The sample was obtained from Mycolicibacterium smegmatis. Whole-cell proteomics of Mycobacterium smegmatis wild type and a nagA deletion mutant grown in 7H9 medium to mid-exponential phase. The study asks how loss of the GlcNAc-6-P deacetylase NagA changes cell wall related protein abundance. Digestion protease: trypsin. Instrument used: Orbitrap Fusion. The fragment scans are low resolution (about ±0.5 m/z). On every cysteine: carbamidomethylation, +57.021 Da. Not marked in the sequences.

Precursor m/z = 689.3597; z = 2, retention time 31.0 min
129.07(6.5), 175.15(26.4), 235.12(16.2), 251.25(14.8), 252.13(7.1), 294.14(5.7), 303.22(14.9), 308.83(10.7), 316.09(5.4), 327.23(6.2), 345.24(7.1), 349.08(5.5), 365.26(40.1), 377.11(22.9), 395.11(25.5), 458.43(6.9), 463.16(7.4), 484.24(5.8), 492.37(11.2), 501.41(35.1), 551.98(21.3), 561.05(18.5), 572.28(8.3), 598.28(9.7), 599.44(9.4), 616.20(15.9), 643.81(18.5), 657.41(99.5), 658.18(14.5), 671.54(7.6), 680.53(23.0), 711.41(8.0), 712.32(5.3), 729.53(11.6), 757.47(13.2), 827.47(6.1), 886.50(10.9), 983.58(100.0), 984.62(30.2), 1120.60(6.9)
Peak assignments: 983.58: y8, 984.62: y8 isotope, 175.15: y1, 395.11: b3, 680.53: precursor-H2O 2+, 377.11: b3-H2O, 551.98: y9-H2O 2+, 561.05: y9 2+, 303.22: y2, 757.47: y6, 492.37: b4 or y8 2+, 886.50: y7, 1120.60: y9
Possible identities:
1. EQHPEVLIEQR (prob. 99%)
Modified residues: none
Chemical formula: C59H96N18O20
Theoretical neutral mass: 1376.7048 Da
Error: +0.0 ppm
Share of listed intensity explained: 45%
Bonds covered: 6 of 10
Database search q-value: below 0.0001
Neutral mass: 1376.705 Da
Order not fixed by the main ion series: E1-Q2, V6-E9